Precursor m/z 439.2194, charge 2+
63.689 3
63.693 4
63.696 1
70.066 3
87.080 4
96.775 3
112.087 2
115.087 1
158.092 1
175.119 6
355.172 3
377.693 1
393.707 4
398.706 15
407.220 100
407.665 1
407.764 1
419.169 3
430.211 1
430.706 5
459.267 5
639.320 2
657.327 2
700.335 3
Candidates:
1. RM(ox)DAVNR (confidence 90%)
Formula: C33H60N14O12S
Monoisotopic mass: 876.4236 Da
Neutral mass: 876.424 Da
Residues whose order the peaks leave open: R1-D3, A4-N6
Assigned peaks:
63.689 3 n/a
63.693 4 n/a
63.696 1 n/a
70.066 3 n/a
87.080 4 n/a
96.775 3 n/a
112.087 2 Imm-R-NH3
115.087 1 n/a
158.092 1 y1-NH3
175.119 6 y1
355.172 3 b3-CH4SO
377.693 1 n/a
393.707 4 n/a
398.706 15 n/a
407.220 100 p-CH4SO²⁺
407.665 1 n/a
407.764 1 n/a
419.169 3 b3
430.211 1 p-H2O²⁺
430.706 5 p-NH3²⁺
459.267 5 y4
639.320 2 b6-CH4SO
657.327 2 y6-CH4SO
700.335 3 n/a

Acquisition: Digestion protease: trypsin. Precursors were fragmented using HCD; instrument: Q Exactive.